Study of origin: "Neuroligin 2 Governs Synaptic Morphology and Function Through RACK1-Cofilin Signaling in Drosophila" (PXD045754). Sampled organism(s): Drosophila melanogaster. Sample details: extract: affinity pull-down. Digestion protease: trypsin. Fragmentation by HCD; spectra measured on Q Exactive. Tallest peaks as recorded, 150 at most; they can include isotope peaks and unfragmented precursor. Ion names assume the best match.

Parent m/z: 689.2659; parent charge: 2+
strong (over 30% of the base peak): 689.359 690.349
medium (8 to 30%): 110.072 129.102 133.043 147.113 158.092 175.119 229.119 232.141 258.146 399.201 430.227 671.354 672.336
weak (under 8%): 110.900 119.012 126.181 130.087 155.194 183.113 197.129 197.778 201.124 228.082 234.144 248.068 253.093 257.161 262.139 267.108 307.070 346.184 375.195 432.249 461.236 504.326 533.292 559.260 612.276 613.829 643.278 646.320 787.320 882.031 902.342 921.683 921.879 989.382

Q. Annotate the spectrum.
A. 147.113: y1; 262.139: y2; 399.201: y3; 643.278: y5; 787.320: y7; 902.342: y8; 989.382: y9; 229.119: b2; 129.102: y1-H2O; 130.087: y1-NH3; 201.124: a2; 110.072: immonium H; 133.043: immonium C(cam)

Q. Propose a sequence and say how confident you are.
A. IDC[+57.0215]SDGSDEHDK
Assignment confidence: 0.99

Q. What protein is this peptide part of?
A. Vitellogenin receptor Yl (yl, P98163), residues 1181 to 1192 (shared; other genes: 1).

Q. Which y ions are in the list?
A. y1, y2, y3, y5, y7, y8 and y9.